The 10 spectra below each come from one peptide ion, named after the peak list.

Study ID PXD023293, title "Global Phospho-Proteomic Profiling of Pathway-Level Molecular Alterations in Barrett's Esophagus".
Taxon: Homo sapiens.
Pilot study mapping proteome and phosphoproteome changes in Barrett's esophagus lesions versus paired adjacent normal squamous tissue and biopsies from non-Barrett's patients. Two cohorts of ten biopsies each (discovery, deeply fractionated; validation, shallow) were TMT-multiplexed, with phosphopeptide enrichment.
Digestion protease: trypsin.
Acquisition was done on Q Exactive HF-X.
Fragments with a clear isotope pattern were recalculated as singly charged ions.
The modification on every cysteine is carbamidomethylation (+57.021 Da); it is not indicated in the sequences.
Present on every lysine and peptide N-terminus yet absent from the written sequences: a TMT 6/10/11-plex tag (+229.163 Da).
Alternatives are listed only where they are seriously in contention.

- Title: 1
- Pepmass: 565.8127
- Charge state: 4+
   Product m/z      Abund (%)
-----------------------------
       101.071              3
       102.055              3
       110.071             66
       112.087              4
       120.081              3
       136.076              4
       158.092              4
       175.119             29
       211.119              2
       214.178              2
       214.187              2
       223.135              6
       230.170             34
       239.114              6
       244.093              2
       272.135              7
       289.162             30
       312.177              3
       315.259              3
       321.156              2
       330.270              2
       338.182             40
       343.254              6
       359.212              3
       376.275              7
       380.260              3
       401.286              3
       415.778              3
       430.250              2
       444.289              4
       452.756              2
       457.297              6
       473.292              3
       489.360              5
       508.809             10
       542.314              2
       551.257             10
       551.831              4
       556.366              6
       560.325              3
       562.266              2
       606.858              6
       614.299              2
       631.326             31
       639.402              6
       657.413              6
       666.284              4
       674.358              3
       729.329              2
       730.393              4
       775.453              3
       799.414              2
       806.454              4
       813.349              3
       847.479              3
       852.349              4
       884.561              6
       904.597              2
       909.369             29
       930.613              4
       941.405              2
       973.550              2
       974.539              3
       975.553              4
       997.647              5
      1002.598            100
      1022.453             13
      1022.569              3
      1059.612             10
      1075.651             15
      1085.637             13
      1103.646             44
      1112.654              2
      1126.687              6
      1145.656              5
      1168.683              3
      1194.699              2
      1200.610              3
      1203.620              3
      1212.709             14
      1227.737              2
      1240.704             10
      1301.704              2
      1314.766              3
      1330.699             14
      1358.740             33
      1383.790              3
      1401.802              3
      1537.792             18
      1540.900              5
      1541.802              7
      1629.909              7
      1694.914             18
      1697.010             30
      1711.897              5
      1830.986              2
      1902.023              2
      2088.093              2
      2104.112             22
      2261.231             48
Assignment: EAPKIETSSLDGENRR
Conf.: very likely, 90%
Formula: C89[13C]8H164N26[15N]2O33; Calculated mass: 2259.2225 Da; Precursor error: -0.3 ppm; Bonds covered: 11 of 15
Ion assignments: 102.06 [imm E], 112.09 [imm R-NH3], 158.09 [y1-NH3+], 175.12 [y1+], 223.14 [y3++], 230.17 [tag ion], 359.21 [b1+], 430.25 [b2+], 614.30 [y5-NH3+], 631.33 [y5+], 729.33 [y6-NH3+], 806.45 [b11-H2O++], 884.56 [b4+], 997.65 [b5+], 1126.69 [b6+], 1227.74 [b7+], 1314.77 [b8+], 1383.79 [b9-H2O+], 1401.80 [b9+], 1629.91 [b11+], 1830.99 [y14+], 1902.02 [y15+]

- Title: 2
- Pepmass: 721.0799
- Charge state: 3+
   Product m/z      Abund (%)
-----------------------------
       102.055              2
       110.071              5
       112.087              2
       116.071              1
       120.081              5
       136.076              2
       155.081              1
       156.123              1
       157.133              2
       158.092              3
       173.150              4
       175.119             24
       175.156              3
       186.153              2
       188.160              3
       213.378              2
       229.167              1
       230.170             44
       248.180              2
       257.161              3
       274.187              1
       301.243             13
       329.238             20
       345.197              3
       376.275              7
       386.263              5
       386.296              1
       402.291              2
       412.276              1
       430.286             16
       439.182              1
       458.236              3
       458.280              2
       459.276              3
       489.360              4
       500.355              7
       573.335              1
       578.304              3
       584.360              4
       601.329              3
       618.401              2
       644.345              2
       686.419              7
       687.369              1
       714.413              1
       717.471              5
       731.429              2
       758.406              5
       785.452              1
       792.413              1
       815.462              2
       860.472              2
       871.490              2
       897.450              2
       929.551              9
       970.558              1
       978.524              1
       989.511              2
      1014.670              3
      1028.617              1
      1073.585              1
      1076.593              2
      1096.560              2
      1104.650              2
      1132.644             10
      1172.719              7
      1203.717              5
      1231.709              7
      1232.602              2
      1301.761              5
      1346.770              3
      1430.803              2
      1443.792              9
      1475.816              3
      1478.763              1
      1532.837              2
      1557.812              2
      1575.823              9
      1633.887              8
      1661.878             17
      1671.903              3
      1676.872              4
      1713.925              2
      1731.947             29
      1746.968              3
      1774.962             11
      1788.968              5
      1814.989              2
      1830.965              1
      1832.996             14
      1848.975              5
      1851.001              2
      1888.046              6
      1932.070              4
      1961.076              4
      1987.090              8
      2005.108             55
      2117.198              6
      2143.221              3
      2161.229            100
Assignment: VTPGFEEKEGELLVR
Conf.: near certain, 99%
Formula: C92[13C]8H163N21[15N]2O29; Calculated mass: 2160.2196 Da; Precursor error: -0.8 ppm; Bonds covered: 13 of 14
Ion assignments: 102.06 [imm E], 112.09 [imm R-NH3], 120.08 [imm F], 158.09 [y1-NH3+], 175.12 [y1+], 230.17 [tag ion], 257.16 [y2-NH3+], 274.19 [y2+], 301.24 [a1+], 329.24 [b1+], 402.29 [a2+], 412.28 [b2-H2O+], 430.29 [b2+], 500.36 [y4+], 584.36 [b4+], 686.42 [y6+], 731.43 [b5+], 758.41 [b10-NH3++], 815.46 [y7+], 860.47 [b6+], 989.51 [b7+], 1172.72 [y8+], 1301.76 [y9+], 1346.77 [b8+], 1430.80 [y10+], 1475.82 [b9+], 1532.84 [b10+], 1633.89 [a11+], 1661.88 [b11+], 1713.93 [y13-H2O+], 1731.95 [y13+], 1746.97 [a12+], 1774.96 [b12+], 1814.99 [y14-H2O+], 1833.00 [y14+], 1888.05 [b13+], 2161.23 [p+]

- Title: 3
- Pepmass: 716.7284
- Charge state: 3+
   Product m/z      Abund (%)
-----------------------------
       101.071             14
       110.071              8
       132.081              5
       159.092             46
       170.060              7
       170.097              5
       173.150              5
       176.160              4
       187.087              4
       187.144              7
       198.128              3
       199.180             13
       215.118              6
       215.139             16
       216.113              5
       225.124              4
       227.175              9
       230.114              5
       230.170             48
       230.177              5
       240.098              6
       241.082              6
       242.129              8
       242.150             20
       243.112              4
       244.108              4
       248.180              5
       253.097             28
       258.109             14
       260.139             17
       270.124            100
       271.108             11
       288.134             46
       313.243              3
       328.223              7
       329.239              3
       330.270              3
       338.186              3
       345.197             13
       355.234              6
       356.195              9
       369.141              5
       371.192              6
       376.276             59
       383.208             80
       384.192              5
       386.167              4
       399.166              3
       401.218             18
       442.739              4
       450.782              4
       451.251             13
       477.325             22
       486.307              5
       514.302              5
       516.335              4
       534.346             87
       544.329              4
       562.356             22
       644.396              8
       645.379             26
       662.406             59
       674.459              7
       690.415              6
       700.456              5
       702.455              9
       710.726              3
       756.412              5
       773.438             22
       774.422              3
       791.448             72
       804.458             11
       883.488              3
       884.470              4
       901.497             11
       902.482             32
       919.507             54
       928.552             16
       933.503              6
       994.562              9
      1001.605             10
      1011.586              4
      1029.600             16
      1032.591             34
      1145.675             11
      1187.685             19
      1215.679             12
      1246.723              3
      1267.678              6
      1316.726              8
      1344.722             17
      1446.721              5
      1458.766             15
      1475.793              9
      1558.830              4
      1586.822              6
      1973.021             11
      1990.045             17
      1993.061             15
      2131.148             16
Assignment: DKPETWENQWK
Conf.: near certain, 99%
Formula: C90[13C]12H153N20[15N]3O27; Calculated mass: 2147.1620 Da; Precursor error: +0.6 ppm; Bonds covered: 9 of 10
Ion assignments: 101.07 [imm Q], 159.09 [imm W], 230.17 [tag ion], 345.20 [b1+], 376.28 [y1+], 562.36 [y2+], 674.46 [a2+], 690.42 [y3+], 702.46 [b2+], 710.73 [p-H2O+++], 804.46 [y4+], 928.55 [b4+], 933.50 [y5+], 1001.61 [a5+], 1011.59 [b5-H2O+], 1029.60 [b5+], 1187.69 [a6+], 1215.68 [b6+], 1316.73 [a7+], 1344.72 [b7+], 1446.72 [y9+], 1458.77 [b8+], 1558.83 [a9+], 1586.82 [b9+]

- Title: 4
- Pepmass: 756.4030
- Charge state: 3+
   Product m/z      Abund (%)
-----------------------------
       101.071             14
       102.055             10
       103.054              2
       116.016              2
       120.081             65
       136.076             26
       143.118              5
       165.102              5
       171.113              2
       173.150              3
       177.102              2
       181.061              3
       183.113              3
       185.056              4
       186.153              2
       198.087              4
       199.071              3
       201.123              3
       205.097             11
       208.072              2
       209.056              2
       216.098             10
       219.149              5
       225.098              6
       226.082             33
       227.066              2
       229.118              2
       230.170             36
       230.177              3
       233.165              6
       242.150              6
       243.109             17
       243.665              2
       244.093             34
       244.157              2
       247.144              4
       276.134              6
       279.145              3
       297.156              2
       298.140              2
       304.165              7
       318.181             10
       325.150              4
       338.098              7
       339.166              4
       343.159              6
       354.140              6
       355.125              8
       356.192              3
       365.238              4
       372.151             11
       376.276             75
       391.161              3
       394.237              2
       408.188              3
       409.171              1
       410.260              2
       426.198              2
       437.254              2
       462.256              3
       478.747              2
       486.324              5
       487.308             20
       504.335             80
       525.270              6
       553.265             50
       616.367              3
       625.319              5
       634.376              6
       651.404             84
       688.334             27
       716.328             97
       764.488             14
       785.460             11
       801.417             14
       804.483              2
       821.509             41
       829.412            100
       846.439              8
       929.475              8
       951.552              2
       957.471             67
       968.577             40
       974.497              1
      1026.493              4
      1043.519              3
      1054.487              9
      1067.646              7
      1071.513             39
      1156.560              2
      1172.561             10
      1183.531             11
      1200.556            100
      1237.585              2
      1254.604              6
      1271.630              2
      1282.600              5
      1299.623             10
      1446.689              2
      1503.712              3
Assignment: YCYLQNEVFGLFQK
Conf.: near certain, 99%
Formula: C101[13C]8H161N21[15N]2O27S; Calculated mass: 2266.1862 Da; Precursor error: +0.4 ppm; Bonds covered: 12 of 13
Ion assignments: 101.07 [imm Q], 102.06 [imm E], 120.08 [imm F], 136.08 [imm Y], 143.12 [internal-GL-CO], 171.11 [internal-GL], 177.10 [internal-FG-CO], 201.12 [internal-EV-CO], 205.10 [internal-FG], 216.10 [internal-NE-CO], 219.15 [internal-VF-CO], 226.08 [internal-NE-H2O], 229.12 [internal-EV], 230.17 [tag ion], 242.15 [internal-LQ], 243.11 [internal-QN], 244.09 [internal-NE], 244.16 [y2-NH3++], 247.14 [internal-VF], 276.13 [internal-FQ], 304.17 [internal-VFG], 318.18 [internal-FGL], 325.15 [internal-NEV-H2O], 343.16 [internal-NEV], 354.14 [internal-QNE-H2O], 356.19 [internal-LQN], 365.24 [a1+], 372.15 [internal-QNE], 376.28 [y1+], 486.32 [y2-H2O+], 487.31 [y2-NH3+], 504.34 [y2+], 525.27 [a2+], 553.27 [b2+], 634.38 [y3-NH3+], 651.40 [y3+], 688.33 [a3+], 716.33 [b3+], 764.49 [y4+], 801.42 [a4+], 804.48 [y5-NH3+], 821.51 [y5+], 829.41 [b4+], 929.48 [y13-NH3++], 951.55 [y6-NH3+], 957.47 [b5+], 968.58 [y6+], 1043.52 [a6+], 1054.49 [b6-NH3+], 1067.65 [y7+], 1071.51 [b6+], 1172.56 [a7+], 1183.53 [b7-NH3+], 1200.56 [b7+], 1271.63 [a8+], 1282.60 [b8-NH3+], 1299.62 [b8+], 1446.69 [b9+], 1503.71 [b10+]

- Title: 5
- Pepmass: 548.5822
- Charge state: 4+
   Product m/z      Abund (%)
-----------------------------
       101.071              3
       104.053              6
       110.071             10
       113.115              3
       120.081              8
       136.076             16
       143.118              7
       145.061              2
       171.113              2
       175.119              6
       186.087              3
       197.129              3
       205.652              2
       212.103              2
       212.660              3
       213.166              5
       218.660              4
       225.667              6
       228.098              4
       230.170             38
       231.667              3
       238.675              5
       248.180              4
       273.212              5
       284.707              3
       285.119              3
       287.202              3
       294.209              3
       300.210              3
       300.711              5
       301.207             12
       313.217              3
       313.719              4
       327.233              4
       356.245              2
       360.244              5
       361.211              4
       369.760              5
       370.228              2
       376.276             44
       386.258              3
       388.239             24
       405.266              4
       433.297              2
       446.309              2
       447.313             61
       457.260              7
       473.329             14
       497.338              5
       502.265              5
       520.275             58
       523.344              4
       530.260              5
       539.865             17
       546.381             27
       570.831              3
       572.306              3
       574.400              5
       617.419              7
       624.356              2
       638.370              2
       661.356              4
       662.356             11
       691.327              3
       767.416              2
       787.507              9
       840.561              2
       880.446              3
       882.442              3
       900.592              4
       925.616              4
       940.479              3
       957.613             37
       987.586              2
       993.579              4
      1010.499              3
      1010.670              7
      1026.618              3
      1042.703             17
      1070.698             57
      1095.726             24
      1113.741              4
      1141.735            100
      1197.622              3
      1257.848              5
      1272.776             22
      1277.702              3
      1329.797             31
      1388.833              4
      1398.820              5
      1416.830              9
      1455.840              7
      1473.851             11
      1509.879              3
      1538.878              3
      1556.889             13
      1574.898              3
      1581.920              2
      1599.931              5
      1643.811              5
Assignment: KAEIGIAMGSGTAVAK
Conf.: very likely, 90%
Also possible: AKEIGIAMGSGTAVAK (long shot, 10%)
Formula: C88[13C]12H174N21[15N]3O27S; Calculated mass: 2190.3015 Da; Precursor error: -0.8 ppm; Bonds covered: 13 of 15
Ion assignments (first sequence): 104.05 [imm M], 143.12 [internal-IG-CO], 145.06 [internal-GS], 171.11 [internal-IG], 230.17 [tag ion], 376.28 [y1+], 447.31 [y2+], 546.38 [y3+], 617.42 [y4+], 787.51 [b3+], 900.59 [b4+], 957.61 [b5+], 1042.70 [a6+], 1070.70 [b6+], 1113.74 [a7+], 1141.74 [b7+], 1272.78 [b8+], 1329.80 [b9+], 1388.83 [a10+], 1398.82 [b10-H2O+], 1416.83 [b10+], 1455.84 [b11-H2O+], 1473.85 [b11+], 1556.89 [b12-H2O+], 1574.90 [b12+]

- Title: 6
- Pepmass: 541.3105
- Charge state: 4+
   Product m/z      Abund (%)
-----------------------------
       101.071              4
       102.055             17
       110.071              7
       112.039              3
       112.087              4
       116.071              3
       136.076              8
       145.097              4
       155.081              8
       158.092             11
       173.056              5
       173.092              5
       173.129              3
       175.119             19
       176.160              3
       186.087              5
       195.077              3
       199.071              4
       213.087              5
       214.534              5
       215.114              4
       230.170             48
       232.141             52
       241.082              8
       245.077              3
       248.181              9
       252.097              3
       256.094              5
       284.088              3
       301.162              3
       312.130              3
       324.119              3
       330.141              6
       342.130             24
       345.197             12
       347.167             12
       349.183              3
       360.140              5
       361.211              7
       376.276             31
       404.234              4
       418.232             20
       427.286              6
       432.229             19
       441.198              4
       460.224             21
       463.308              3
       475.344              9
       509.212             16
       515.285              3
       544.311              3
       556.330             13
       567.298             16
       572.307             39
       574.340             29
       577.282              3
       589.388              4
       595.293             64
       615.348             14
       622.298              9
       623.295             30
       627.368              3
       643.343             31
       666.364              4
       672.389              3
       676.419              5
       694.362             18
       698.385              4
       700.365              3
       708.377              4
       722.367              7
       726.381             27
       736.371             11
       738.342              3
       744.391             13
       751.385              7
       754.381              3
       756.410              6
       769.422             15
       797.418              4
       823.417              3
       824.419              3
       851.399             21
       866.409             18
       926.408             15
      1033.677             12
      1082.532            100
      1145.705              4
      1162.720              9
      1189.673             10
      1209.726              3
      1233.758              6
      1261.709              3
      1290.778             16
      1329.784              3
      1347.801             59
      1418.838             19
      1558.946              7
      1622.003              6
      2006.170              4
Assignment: MGPGATAGGAEKSNVK
Conf.: near certain, 99%
Formula: C84[13C]12H163N22[15N]3O28S; Calculated mass: 2161.2134 Da; Precursor error: -0.2 ppm; Bonds covered: 15 of 15
Ion assignments: 102.06 [imm E], 186.09 [internal-AGG], 230.17 [tag ion], 361.21 [b1+], 376.28 [y1+], 418.23 [b2+], 475.34 [y2+], 515.29 [b3+], 544.31 [a4+], 556.33 [internal-EKS-H2O], 572.31 [b4+], 574.34 [internal-EKS], 589.39 [y3+], 615.35 [a5+], 643.34 [b5+], 676.42 [y4+], 726.38 [b6-H2O+], 744.39 [b6+], 797.42 [b7-H2O+], 1033.68 [y5+], 1162.72 [y6+], 1233.76 [y7+], 1290.78 [y8+], 1329.78 [y9-H2O+], 1347.80 [y9+], 1418.84 [y10+]

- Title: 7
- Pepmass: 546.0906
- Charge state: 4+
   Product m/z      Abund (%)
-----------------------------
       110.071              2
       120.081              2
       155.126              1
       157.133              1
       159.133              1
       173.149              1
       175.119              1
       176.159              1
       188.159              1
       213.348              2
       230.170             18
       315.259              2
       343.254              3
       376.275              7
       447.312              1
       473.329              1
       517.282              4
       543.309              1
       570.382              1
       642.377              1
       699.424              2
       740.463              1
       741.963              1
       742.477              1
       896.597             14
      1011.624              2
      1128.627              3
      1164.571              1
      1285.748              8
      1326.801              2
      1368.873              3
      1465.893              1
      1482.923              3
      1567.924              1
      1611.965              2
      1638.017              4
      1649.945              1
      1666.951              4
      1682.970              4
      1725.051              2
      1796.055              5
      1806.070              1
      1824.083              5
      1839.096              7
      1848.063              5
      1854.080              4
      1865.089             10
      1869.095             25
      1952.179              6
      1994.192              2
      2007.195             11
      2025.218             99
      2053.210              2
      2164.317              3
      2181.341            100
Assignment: LNLENKDYKK
Conf.: very likely, 90%
Formula: C88[13C]16H173N19[15N]4O26; Calculated mass: 2180.3340 Da; Precursor error: -0.3 ppm; Bonds covered: 8 of 9
Ion assignments: 230.17 [tag ion], 315.26 [a1+], 343.25 [b1+], 376.28 [y1+], 570.38 [b3+], 699.42 [b4+], 741.96 [y6++], 896.60 [y3+], 1011.62 [y4+], 1285.75 [b7+], 1368.87 [y5+], 1465.89 [y6-NH3+], 1482.92 [y6+], 1611.97 [y7+], 1725.05 [y8+], 1806.07 [b9+], 1839.10 [y9+], 2181.34 [p+]

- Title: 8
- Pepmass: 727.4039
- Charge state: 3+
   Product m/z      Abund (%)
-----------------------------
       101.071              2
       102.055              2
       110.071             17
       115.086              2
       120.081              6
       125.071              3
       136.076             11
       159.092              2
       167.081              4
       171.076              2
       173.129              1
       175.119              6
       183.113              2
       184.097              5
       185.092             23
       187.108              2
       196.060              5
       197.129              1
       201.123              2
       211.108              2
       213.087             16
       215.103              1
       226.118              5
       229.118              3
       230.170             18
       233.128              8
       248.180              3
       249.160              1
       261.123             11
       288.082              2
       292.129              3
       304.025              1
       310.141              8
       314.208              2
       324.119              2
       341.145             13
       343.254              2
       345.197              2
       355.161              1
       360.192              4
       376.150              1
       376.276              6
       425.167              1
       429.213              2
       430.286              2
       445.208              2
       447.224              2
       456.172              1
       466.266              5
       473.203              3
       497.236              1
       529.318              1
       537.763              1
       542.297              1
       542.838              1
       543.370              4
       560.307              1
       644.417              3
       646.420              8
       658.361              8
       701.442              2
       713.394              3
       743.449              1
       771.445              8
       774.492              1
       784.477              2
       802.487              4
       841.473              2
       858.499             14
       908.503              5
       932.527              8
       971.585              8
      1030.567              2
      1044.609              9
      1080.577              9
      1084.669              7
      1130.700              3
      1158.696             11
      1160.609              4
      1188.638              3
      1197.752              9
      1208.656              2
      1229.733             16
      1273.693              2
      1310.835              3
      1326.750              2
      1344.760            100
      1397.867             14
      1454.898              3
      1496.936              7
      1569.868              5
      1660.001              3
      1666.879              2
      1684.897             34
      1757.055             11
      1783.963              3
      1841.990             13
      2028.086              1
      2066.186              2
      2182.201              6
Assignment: GLEELHLEGLFPQELAR
Conf.: very likely, 90%
Formula: C96[13C]4H159N24[15N]O29; Calculated mass: 2179.1840 Da; Precursor error: +2.7 ppm; Bonds covered: 7 of 16
Ion assignments: 101.07 [imm Q], 102.06 [imm E], 110.07 [imm H], 120.08 [imm F], 175.12 [y1+], 230.17 [tag ion], 529.32 [b3+], 658.36 [b4+], 713.39 [y6+], 743.45 [a5+], 771.45 [b5+], 908.50 [b6+], 1030.57 [y9+]

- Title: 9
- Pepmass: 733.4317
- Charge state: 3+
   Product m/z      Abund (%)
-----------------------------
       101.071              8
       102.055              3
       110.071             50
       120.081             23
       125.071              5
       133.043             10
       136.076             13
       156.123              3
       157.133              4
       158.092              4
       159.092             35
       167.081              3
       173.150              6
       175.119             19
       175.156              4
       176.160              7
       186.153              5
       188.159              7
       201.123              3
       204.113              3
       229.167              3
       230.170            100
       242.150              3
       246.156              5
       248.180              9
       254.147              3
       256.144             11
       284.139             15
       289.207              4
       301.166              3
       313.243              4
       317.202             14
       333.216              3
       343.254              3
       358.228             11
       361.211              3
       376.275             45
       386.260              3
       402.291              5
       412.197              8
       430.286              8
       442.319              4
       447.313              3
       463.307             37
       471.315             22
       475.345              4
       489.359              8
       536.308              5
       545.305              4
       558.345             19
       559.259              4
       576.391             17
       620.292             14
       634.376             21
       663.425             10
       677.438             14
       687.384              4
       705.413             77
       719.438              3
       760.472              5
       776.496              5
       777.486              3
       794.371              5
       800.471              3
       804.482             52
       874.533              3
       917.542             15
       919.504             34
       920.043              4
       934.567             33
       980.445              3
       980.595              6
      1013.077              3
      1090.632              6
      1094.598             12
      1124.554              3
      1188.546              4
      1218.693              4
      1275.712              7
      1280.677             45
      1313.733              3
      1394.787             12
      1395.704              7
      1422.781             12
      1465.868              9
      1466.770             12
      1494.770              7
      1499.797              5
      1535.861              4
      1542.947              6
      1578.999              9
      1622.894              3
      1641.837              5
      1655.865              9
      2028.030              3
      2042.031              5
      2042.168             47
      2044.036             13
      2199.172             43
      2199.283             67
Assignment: MGSDLKQGFISSLK
Conf.: very likely, 90%
Formula: C90[13C]12H171N20[15N]3O27S; Calculated mass: 2197.2749 Da; Precursor error: -0.7 ppm; Bonds covered: 10 of 13
Ion assignments: 101.07 [imm Q], 120.08 [imm F], 230.17 [tag ion], 333.22 [a1+], 361.21 [b1+], 376.28 [y1+], 489.36 [y2+], 576.39 [y3+], 620.29 [b4+], 663.43 [y4+], 980.60 [y7+], 1090.63 [b6+], 1218.69 [b7+], 1275.71 [b8+], 1394.79 [a9+], 1422.78 [b9+], 1535.86 [b10+], 1579.00 [y10+], 1622.89 [b11+]

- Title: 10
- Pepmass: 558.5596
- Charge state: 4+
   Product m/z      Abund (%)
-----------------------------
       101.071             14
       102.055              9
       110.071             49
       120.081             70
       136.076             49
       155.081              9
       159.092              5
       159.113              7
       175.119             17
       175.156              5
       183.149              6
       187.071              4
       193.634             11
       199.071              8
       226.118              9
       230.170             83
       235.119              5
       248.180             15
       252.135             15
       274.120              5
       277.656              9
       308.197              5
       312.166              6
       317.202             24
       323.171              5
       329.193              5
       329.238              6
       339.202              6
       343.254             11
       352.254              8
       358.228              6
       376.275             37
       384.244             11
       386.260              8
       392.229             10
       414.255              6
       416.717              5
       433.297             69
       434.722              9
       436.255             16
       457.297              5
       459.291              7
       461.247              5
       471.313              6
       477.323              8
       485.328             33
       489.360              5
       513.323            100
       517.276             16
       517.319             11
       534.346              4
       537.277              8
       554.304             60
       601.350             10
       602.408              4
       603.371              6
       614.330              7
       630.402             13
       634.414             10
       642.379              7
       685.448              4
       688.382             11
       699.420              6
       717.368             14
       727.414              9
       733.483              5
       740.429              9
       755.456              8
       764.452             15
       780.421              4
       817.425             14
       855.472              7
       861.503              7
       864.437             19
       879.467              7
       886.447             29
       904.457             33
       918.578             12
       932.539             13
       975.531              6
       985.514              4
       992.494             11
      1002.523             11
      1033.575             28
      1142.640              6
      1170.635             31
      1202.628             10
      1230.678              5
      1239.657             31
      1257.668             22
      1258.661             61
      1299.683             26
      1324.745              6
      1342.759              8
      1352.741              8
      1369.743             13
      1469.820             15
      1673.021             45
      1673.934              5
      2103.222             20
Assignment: SPVPPGPAPPLQFYPQGPR
Conf.: near certain, 99%
Formula: C103[13C]4H160N25[15N]O26; Calculated mass: 2230.2102 Da; Precursor error: -0.4 ppm; Bonds covered: 13 of 18
Ion assignments: 101.07 [imm Q], 120.08 [imm F], 136.08 [imm Y], 175.12 [y1+], 226.12 [internal-GPA], 230.17 [tag ion], 252.14 [internal-PPG], 277.66 [y5++], 308.20 [internal-PPL], 312.17 [y3-NH3+], 317.20 [b1+], 323.17 [internal-PGPA], 329.19 [y3+], 339.20 [internal-PLQ], 386.26 [a2+], 414.26 [b2+], 436.26 [internal-PPLQ], 485.33 [a3+], 513.32 [b3+], 517.28 [internal-PPGPAP], 537.28 [y5-NH3+], 554.30 [y5+], 717.37 [y6+], 764.45 [b6+], 861.50 [b7+], 864.44 [y7+], 932.54 [b8+], 992.49 [y8+], 1202.63 [y10+], 1299.68 [y11+]